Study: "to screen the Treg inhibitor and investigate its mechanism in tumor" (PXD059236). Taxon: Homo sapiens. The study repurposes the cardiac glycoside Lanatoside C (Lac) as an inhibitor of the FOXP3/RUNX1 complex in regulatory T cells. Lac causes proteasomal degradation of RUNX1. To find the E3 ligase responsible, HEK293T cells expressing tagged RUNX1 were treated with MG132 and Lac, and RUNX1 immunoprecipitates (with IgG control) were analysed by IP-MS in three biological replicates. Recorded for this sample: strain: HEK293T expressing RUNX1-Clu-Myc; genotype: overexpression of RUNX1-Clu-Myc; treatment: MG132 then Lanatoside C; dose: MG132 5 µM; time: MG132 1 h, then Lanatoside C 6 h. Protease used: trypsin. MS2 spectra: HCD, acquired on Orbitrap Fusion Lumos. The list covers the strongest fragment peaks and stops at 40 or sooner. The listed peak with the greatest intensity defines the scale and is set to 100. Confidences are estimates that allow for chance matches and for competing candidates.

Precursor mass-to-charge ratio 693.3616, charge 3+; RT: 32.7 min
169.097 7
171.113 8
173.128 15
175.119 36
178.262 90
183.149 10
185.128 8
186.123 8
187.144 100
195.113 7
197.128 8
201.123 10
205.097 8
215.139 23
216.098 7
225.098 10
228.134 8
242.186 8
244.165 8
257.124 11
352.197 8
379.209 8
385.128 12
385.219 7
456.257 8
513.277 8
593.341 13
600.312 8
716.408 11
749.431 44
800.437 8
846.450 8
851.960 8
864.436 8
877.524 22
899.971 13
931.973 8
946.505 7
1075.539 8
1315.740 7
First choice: RIDQSKFQETEFLSPPR [98%]
Mods: none
Calculated monoisotopic mass: 2077.0593 Da
Explained intensity: 16%
Bonds covered: 8 of 16
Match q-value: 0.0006
Source protein: Lamina-associated polypeptide 2, isoform alpha (TMPO, P42166)
Precursor neutral mass: 2077.063 Da
Peak assignments: y(1) 175.119, y(3)-17 352.197, b(3) 385.219, y(4) 456.257, b(4) 513.277, b(5) 600.312, y(6) 716.408, y(8) 946.505, y(9) 1075.539
Further peaks fit a co-eluting peptide: TIC[Carbamidomethyl]SHVQNM[Oxidation]IKGVTLGFR/3 at m/z 693.03, with b(2) 215.139, y(3) 379.209, y(5) 593.341, y(7) 749.431, y(8) 877.524